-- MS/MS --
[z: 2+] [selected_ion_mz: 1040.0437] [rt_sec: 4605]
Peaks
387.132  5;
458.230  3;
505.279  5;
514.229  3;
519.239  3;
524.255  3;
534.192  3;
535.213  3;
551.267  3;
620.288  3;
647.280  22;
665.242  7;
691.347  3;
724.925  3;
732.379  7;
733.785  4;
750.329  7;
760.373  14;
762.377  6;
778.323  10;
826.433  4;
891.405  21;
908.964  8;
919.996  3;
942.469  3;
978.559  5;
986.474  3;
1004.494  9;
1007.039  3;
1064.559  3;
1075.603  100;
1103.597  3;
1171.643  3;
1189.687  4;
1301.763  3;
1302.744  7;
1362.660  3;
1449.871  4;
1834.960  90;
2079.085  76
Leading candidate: MIPC[Propionamide]DFLIPVQTQHPIR (confidence 90%)
Elemental formula: C94H151N25O24S2
Monoisotopic mass: 2078.0805 Da
Mass error: -3.7 ppm
Backbone bonds with an ion: 6 of 16
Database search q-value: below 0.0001
Source protein: Glucose-6-phosphate isomerase (GPI, P06744)
Protein's organism: Homo sapiens
Stretches of unproven order: M1-I2, P3-D5, V10-R17
Identified fragments: internal-PC[Propionamide]D = 387.132; y4-NH3 = 505.279; internal-PVQTQH = 691.347; y12++ = 724.925; a6 = 750.329; internal-PC[Propionamide]DFLI = 760.373; b6 = 778.323; b7 = 891.405; y15-H2O++ = 908.964; y8 = 978.559; b8-H2O = 986.474; b8 = 1004.494; y9 = 1075.603; y10-NH3 = 1171.643; y11 = 1301.763; y15 = 1834.960; prec = 2079.085

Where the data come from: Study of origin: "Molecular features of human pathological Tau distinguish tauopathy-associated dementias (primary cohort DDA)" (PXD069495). Origin (species): Homo sapiens. Recorded for this sample: material: cerebral cortex; clinical group: chronic traumatic encephalopathy; extract: sarkosyl-insoluble fraction. Proteolysis was carried out with trypsin. Spectra were acquired on timsTOF Pro.